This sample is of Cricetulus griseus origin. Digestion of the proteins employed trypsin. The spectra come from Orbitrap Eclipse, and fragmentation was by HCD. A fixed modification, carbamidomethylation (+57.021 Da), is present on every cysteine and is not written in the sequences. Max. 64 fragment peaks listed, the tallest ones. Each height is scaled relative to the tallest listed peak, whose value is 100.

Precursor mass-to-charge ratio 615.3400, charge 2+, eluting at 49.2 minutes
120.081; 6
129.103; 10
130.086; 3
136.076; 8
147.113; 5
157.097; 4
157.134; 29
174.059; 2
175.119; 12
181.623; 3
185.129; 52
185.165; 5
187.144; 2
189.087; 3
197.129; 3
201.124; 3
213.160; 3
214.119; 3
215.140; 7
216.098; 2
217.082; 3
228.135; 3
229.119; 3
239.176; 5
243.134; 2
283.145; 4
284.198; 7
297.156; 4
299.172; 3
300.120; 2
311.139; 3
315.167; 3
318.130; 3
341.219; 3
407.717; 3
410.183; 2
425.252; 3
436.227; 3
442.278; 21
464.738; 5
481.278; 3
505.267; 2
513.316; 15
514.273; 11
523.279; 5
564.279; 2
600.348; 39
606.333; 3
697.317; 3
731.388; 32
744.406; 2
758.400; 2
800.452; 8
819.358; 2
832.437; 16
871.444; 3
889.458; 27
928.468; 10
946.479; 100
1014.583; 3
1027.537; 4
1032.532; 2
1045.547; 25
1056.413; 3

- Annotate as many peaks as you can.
  175.119 is y1, 442.278 is y4, 513.316 is y5, 600.348 is y6, 731.388 is y7, 832.437 is y8, 889.458 is y9, 946.479 is y10, 1045.547 is y11, 523.279 is y11^2+, 185.129 is b2, 284.198 is b3, 341.219 is b4, 425.252 is y4-NH3, 407.717 is y8-H2O^2+, 871.444 is y9-H2O, 436.227 is y9-H2O^2+, 928.468 is y10-H2O, 464.738 is y10-H2O^2+, 1027.537 is y11-H2O, 514.273 is y11-H2O^2+, 481.278 is b6-H2O, 157.134 is a2, 606.333 is prec-H2O^2+, 129.103 is internal VG-CO, 157.097 is internal VG, 185.165 is internal LV-CO, 213.160 is internal LV, 214.119 is internal VGG, 216.098 is internal GGT, 315.167 is internal VGGT

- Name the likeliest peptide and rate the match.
  1. ALVGGTMSAPAVR (99%)